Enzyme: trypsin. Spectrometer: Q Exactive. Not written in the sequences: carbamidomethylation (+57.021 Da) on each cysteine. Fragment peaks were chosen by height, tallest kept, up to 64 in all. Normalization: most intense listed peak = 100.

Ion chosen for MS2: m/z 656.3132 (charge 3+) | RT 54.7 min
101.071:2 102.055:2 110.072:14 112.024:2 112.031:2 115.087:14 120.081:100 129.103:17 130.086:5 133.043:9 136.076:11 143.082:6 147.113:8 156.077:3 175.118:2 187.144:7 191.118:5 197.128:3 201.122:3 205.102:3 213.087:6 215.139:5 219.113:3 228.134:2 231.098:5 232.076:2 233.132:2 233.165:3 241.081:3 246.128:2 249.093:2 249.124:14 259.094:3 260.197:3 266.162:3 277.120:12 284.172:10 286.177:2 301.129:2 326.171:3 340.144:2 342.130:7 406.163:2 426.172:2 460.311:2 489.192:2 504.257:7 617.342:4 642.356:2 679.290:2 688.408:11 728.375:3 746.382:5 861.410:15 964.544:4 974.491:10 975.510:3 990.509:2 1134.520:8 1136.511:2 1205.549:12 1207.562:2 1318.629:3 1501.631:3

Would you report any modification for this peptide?
No, none to report.

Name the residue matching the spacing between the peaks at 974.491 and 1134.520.
The residue matching the gap of 160.029 is cysteine (C) with carbamidomethylation, residue mass 160.031.

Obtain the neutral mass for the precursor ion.
The m/z less the proton mass (1.00728), all multiplied by 3, is 1965.918 Da.

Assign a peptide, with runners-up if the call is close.
AAFEETLACIDEIGYHK
Est. probability: 99%

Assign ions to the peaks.
* 102.055 = E immonium
* 110.072 = H immonium
* 115.087 = a2
* 120.081 = F immonium
* 129.103 = y1-H2O
* 130.086 = y1-NH3
* 133.043 = C(cam) immonium
* 136.076 = Y immonium
* 143.082 = b2
* 147.113 = y1
* 187.144 = TL-CO internal
* 191.118 = AF-CO internal
* 197.128 = TL-H2O internal
* 213.087 = ET-H2O internal
* 215.139 = TL internal
* 219.113 = AF internal
* 231.098 = ET internal
* 232.076 = AC internal
* 241.081 = EE-H2O internal
* 249.124 = FE-CO internal
* 259.094 = EE internal
* 266.162 = y2-H2O
* 277.120 = FE internal
* 284.172 = y2
* 286.177 = TLA internal
* 301.129 = YH internal
* 406.163 = FEE internal
* 504.257 = y4
* 617.342 = y5
* 728.375 = y6-H2O
* 746.382 = y6
* 861.410 = y7
* 974.491 = y8
* 1134.520 = y9
* 1205.549 = y10
* 1318.629 = y11

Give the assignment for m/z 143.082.
Ion: b2. m/z: 143.082. Corresponds to the first 2 residues (AA), charge 1+.